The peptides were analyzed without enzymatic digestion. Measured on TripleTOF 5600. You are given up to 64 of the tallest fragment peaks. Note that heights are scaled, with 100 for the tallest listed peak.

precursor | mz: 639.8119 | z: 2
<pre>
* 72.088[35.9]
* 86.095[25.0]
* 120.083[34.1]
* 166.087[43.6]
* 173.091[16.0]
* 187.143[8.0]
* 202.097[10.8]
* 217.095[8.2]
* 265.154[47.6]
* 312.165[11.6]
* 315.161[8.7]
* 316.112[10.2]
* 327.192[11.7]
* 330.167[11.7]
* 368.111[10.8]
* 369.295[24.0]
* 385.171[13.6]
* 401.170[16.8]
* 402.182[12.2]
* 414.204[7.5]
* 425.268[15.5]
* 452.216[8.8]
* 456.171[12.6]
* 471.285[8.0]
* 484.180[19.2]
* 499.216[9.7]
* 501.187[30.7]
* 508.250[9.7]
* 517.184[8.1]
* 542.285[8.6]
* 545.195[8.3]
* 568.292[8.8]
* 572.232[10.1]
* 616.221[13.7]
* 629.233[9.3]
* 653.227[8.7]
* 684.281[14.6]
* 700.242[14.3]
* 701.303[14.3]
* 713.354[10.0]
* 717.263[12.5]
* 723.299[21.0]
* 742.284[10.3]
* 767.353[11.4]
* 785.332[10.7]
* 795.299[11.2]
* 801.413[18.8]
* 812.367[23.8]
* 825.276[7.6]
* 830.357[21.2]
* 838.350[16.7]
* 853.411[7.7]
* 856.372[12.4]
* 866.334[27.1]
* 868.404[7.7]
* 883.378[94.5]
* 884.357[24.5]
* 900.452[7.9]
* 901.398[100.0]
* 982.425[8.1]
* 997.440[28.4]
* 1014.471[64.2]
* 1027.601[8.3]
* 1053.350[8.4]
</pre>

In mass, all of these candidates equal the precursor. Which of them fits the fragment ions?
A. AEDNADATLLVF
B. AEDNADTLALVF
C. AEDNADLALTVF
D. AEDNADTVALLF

Best fit: B
Matches among the b and y ions: 7 for A, 9 for B, 6 for C and 5 for D.

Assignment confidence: 99%
Fragment annotation: [(901.398, "b_9"), (883.378, "b_9-H2O"), (1014.471, "b_10"), (265.154, "y_2"), (166.087, "y_1"), (120.083, "imm(F)"), (501.187, "b_5"), (997.440, "b_10-NH3"), (86.095, "imm(L/I)"), (884.357, "b_9-NH3"), (812.367, "b_8-H2O"), (830.357, "b_8"), (484.180, "b_5-NH3"), (173.091, "a_2"), (700.242, "b_7-NH3"), (616.221, "b_6"), (717.263, "b_7"), (330.167, "internal-DTL"), (316.112, "b_3")]